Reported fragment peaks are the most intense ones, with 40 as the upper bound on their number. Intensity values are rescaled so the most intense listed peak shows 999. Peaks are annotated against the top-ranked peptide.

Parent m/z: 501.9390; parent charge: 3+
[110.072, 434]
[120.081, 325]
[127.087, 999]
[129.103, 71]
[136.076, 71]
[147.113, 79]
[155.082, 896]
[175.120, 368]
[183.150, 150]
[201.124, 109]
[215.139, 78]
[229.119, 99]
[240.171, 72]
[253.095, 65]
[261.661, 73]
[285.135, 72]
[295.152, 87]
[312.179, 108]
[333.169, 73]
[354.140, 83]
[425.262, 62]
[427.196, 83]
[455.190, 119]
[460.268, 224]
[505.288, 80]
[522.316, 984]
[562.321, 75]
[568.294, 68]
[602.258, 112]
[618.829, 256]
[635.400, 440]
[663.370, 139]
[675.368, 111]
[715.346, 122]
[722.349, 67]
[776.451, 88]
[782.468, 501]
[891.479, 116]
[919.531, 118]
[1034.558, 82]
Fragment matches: imm. H (110.072), imm. F (120.081), a2 (127.087), b2 (155.082), y1 (175.120), IT internal (215.139), a3 (240.171), DH internal (253.095), y4²⁺ (261.661), HF internal (285.135), y2-NH3 (295.152), y2 (312.179), TDH internal (354.140), y3 (425.262), TTDH internal (455.190), y7²⁺ (460.268), y4-NH3 (505.288), y4 (522.316), y10²⁺ (618.829), y5 (635.400), y11²⁺ (675.368), b7 (722.349), y6 (782.468), y7 (919.531), y8 (1034.558)
Top candidate: GPITTDHFLPIHR (0.99)
Chemical formula: C69H106N20O18
Theoretical neutral mass: 1502.7994 Da
Bond coverage: 10 of 12
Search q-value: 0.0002
Order taken from the database: G1-P2
Apparently also in the isolation window: IDITGTSIGK (2+), giving y1 (147.113), b2 (229.119), y6 (562.321), y7 (663.370), y8 (776.451), y9 (891.479)

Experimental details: The protease used was trypsin. The fragments were produced by HCD.